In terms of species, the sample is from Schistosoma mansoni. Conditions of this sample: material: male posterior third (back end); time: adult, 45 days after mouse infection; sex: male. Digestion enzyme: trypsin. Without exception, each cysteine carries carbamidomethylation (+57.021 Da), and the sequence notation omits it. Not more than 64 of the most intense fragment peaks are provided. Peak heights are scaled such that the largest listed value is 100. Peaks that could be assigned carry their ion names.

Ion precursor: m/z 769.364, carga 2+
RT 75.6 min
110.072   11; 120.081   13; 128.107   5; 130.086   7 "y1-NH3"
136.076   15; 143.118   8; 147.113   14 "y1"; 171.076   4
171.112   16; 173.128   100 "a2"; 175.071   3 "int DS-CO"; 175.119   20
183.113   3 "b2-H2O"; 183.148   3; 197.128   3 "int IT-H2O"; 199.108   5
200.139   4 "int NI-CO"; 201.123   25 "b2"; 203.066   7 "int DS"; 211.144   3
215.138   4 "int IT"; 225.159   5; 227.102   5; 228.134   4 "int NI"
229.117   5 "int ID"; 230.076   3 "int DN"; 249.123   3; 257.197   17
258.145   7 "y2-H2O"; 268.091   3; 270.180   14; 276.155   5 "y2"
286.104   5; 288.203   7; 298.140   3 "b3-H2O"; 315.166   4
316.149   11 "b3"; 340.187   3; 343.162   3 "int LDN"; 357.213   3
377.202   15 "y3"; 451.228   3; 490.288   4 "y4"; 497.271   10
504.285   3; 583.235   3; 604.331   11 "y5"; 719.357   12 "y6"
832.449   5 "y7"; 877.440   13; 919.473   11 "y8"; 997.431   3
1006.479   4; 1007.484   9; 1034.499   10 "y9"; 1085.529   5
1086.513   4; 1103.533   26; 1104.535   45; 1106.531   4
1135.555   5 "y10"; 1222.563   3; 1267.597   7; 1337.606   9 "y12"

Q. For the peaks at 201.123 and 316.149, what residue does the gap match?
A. That is a gap of 115.026, so it matches aspartate (D) (residue mass 115.027).

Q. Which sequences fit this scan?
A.
- SIDSTDSLDNITEK [firm]

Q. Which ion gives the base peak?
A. Identity of m/z 173.128: a2 - the first 2 residues (SI), charge 1+, minus CO.